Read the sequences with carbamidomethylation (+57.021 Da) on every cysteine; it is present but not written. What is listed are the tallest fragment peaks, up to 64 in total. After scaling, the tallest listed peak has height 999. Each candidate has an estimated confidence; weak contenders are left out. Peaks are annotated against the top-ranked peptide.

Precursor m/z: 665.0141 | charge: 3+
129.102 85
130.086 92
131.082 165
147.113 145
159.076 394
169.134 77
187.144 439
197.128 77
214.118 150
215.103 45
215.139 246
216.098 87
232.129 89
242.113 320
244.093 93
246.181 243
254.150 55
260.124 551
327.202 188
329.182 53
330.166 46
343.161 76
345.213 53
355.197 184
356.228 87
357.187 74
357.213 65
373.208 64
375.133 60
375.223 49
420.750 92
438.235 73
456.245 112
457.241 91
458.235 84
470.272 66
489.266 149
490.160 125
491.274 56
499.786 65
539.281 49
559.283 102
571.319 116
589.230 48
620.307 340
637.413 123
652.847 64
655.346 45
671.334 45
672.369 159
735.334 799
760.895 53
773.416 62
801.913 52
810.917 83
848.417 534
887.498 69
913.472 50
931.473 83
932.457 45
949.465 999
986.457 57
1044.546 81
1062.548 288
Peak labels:
- y1 +K, 147.113
- y2 +V, 246.181
- y3 +E, 375.223
- y4 +N, 489.266
- y5 +M, 620.307
- y6 +D, 735.334
- y7 +I, 848.417
- y8 +T, 949.465
- y9 +L, 1062.548
- y10 2+ +K(gg), 652.847
- y13 2+ +TTN, 810.917
- b2 +TG, 159.076
- b3 +T, 260.124
- b4 +L, 373.208
- y1-H2O, 129.102
- y1-NH3, 130.086
- y3-H2O, 357.213
- y9-H2O, 1044.546
- y13-H2O 2+, 801.913
- b3-H2O, 242.113
- b4-H2O, 355.197
- b5-H2O, 456.245
- b7-H2O, 671.334
- b8-H2O, 913.472
- b8-H2O 2+, 457.241
- a2, 131.082
- a3, 232.129
- a4, 345.213
- int. TL-CO, 187.144
- int. TL-H2O, 197.128
- int. TL, 215.139
- int. TN, 216.098
- int. NE, 244.093
- int. TID, 330.166
- int. NEV, 343.161
- int. K(gg)L, 356.228
- int. NK(gg), 357.187
- int. MNE, 375.133
- int. TNK(gg), 458.235
- int. NK(gg)L, 470.272
- int. DMNE, 490.160
- int. TTNK(gg), 559.283
- int. TNK(gg)L, 571.319
Match: TGTLTTNK(gg)LTIDMNEVK
Match confidence: 0.99
Formula: C83H145N23O31S
Theoretical neutral mass: 1992.0198 Da
Share of listed intensity explained: 83%
Backbone bonds with an ion: 13 of 16
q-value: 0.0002
Observed mass: 1992.020 Da
Order taken from the database: T1-G2, T5-N7

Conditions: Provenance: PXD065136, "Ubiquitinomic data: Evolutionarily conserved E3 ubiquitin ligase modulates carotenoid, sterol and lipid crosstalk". Species of origin: Phaffia rhodozyma. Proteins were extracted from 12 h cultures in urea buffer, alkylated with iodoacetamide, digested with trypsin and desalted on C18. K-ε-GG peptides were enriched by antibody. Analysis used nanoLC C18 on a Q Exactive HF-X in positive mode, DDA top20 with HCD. Sample conditions: strain: CBS 6938; material: cells; time: 12 h culture; extract: K-ε-GG ubiquitin remnant peptide enrichment. Enzyme used for proteolysis: trypsin. Instrument: Q Exactive HF-X (fragmentation by HCD).